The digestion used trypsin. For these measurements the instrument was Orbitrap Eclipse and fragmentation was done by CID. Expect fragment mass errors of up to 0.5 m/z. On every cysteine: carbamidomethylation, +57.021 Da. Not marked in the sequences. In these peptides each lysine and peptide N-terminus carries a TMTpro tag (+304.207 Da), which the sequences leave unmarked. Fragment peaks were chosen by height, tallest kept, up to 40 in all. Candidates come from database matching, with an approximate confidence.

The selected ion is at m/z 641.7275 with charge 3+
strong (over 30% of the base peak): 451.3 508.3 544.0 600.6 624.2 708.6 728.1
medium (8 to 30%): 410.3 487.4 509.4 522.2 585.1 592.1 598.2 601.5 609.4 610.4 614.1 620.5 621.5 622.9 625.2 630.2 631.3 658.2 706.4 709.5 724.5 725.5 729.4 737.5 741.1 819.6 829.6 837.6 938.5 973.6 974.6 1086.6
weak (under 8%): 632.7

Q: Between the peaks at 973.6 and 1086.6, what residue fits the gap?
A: The residue mass of leucine or isoleucine (L/I) is 113.1, which matches the gap of 113.0.

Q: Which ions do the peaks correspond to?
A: y1 +K 451.3; y2 +G 508.3; y3 +T 609.4; y4 +D 724.5; y5 +I 837.6; b6 973.6; b6²⁺ 487.4; b7 +I 1086.6; b7²⁺ 544.0; b8²⁺ +I 600.6; b9²⁺ +D 658.2; b10²⁺ +T 708.6; y4-H2O 706.4; b11-H2O²⁺ 728.1; y2 13C 509.4; y4 13C 725.5; b6 13C 974.6

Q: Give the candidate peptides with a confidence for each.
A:
1) VLIVEDIIDTGK, 99%